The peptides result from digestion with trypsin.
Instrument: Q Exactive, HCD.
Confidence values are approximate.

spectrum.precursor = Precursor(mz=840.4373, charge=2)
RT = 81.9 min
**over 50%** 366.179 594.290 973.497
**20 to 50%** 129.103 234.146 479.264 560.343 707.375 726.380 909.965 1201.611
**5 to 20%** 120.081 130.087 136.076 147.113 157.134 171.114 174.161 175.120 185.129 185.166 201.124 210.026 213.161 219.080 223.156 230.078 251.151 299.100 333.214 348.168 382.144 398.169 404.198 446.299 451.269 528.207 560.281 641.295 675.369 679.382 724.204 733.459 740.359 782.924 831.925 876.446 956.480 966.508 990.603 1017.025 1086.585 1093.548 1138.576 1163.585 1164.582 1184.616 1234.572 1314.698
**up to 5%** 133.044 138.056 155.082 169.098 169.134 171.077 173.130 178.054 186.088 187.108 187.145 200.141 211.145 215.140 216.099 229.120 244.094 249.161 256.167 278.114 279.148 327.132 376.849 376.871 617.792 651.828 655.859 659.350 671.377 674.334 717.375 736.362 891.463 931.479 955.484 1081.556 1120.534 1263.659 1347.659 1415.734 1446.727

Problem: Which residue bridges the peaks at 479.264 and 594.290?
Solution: Subtraction gives 115.026, which matches the residue mass of aspartate (D) (115.027).

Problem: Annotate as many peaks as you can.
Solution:
ion	m/z
y1 +K	147.113
y2 +S	234.146
y3 +V	333.214
y4 +L	446.299
y5 +N	560.343
y6 +N[+0.9840]	675.369
y8 +SN	876.446
y9 +P	973.497
y10 +L	1086.585
y11 +D	1201.611
y12 +L	1314.698
y13++ +H	726.380
y14++ +I	782.924
b2 +DI	229.120
b3 +H	366.179
b4 +L	479.264
b5 +D	594.290
b6 +L	707.375
b8 +PS	891.463
b10 +NN[+0.9840]	1120.534
b11 +N	1234.572
b11++	617.792
b12 +L	1347.659
b12++	674.334
b13 +V	1446.727
y1-H2O	129.103
y1-NH3	130.087
y9-H2O	955.484
y9-NH3	956.480
y13-H2O++	717.375
b3-H2O	348.168
a2	201.124
a4	451.269
a6	679.382
p-NH3++	831.925
internal-VS-H2O	169.098
internal-LV-CO	185.166
internal-VS	187.108
internal-LP	211.145
internal-LV	213.161
internal-IH-CO	223.156
internal-NN[+0.9840]	230.078
internal-IH	251.151
internal-PSNN[+0.9840]N	528.207
internal-PSNN[+0.9840]NL	641.295

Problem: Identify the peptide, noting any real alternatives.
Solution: DIHLDLPSNN[+0.9840]NLVSK (almost certain)